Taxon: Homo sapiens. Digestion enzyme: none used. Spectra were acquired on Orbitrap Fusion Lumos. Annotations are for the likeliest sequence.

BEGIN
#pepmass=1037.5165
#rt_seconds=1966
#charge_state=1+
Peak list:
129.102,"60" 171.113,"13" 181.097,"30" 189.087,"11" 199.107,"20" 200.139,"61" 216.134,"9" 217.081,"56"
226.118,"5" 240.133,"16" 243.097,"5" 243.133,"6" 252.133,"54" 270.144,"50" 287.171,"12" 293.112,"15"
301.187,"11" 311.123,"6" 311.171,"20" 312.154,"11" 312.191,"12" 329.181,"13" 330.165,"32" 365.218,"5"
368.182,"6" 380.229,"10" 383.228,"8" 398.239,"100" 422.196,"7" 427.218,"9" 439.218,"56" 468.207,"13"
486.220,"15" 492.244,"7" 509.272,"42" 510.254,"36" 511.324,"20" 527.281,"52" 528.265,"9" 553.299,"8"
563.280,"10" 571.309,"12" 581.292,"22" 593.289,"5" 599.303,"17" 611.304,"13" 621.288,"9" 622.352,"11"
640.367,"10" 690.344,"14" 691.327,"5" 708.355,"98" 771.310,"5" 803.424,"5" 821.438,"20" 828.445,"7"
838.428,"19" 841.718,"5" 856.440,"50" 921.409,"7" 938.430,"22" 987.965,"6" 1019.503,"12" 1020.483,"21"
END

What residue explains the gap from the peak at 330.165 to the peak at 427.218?
Gap of 97.053 observed, consistent with residue mass 97.053 for proline (P).

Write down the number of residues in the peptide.
Number of residues: 9.

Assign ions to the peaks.
311.123,y2
439.218,y3
510.254,y4
611.304,y5
708.355,y6
821.438,y7
217.081,b2
330.165,b3
427.218,b4
528.265,b5
599.303,b6
856.440,b8
293.112,y2-H2O
492.244,y4-H2O
593.289,y5-H2O
690.344,y6-H2O
691.327,y6-NH3
803.424,y7-H2O
581.292,b6-H2O
838.428,b8-H2O
189.087,a2
571.309,a6
828.445,a8
1019.503,parent-H2O
1020.483,parent-NH3
252.133,int PTA-H2O
270.144,int PTA
301.187,int TAK
311.171,int AKE-H2O
312.191,int LPT
329.181,int AKE
383.228,int LPTA
398.239,int PTAK
527.281,int PTAKE

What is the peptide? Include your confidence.
SELPTAKEY, 99%

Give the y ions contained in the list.
y2, y3, y4, y5, y6 and y7.

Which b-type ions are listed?
b2, b3, b4, b5, b6 and b8.

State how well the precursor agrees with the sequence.
By calculation the m/z is 1037.5150, which means an error of +1.5 ppm.